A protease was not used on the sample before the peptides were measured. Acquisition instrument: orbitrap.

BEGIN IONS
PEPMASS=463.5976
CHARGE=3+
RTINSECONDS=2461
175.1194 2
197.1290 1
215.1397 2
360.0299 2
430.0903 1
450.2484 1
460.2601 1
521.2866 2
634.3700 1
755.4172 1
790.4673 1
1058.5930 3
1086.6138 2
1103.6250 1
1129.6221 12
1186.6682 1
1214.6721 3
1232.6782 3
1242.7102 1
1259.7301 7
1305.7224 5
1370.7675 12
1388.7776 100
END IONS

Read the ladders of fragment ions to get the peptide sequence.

For precursor m/z 463.5976 and charge 3+: neutral mass 1387.771 Da.

y ladder (C-terminus first), start = water + proton (19.018):
y1 175.1194: +156.1016 = R
y3 450.2484: +275.1290 = perhaps F + Q, or K + M(+15.99) (order unknown)
y4 521.2866: +71.0382 = A
y5 634.3700: +113.0834 = L/I
y6 790.4673: +156.0973 = R
y? 1259.7301: +469.2628 = an open gap
Step from the final y ion to the whole peptide (MH+): 129.05 = E

Series: b; read from: N-terminus; start: a proton (1.007):
b? 755.4172: +754.4099 = an open gap
b? 1086.6138: +331.1966 = an open gap
b? 1214.6721: +128.0583 = Q
Last b ion to whole peptide (MH+, less water): 156.10 = R

b 1086.6138 plus y 450.2484 differs from the neutral mass plus two protons by 147.08 = F

That gives E(469.2628 Da)RLAFQR; these steps do not settle the rest. Each L may be isoleucine.

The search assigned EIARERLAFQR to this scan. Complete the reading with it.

IARE weighs 469.265, for the gap of 469.2628.
The peptide's calculated mass is 1387.768 Da.

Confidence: 99%
Peak identities:
1388.7776: p
1129.6221: y9-NH3
1259.7301: y10
1214.6721: b10
1058.5930: y8-NH3
215.1397: a2
1086.6138: b9
175.1194: y1
521.2866: y4
450.2484: y3
1242.7102: y10-NH3
1186.6682: a10
755.4172: b6
790.4673: y6
634.3700: y5
460.2601: y7++